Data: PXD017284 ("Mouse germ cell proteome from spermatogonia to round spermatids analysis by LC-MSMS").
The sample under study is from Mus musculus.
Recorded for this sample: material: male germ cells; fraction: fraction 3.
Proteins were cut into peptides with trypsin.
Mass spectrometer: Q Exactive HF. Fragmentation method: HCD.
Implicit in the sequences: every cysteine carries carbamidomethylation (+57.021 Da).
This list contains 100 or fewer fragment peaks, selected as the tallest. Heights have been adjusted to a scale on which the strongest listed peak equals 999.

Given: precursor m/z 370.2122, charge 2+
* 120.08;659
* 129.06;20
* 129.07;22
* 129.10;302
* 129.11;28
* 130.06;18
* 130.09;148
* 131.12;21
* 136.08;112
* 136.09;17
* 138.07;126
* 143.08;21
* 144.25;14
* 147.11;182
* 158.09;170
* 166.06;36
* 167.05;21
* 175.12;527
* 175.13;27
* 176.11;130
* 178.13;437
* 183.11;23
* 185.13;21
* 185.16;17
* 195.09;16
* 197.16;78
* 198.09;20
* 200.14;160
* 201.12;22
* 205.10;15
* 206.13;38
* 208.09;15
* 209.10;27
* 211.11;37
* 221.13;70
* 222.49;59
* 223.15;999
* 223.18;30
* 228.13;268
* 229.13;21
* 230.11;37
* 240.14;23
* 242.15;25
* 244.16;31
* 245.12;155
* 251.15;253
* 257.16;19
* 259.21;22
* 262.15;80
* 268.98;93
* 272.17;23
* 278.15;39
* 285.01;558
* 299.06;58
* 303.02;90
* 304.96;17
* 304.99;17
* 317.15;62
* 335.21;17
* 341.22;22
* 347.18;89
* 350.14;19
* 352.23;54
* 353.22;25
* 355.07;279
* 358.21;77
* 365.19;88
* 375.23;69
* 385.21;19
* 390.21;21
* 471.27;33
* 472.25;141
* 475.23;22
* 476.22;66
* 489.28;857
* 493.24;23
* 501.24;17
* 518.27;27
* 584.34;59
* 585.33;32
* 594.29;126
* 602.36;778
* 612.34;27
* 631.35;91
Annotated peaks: R immonium at 129.11, y1-NH3 at 158.09, y1 at 175.12, a2 at 223.15, internal LGG at 228.13, b2 at 251.15, y5-H2O at 471.27, y5-NH3 at 472.25, y5 at 489.28, y6-H2O at 584.34, y6-NH3 at 585.33, y6 at 602.36
Candidate sequences:
#1 HLSLGGR (60%)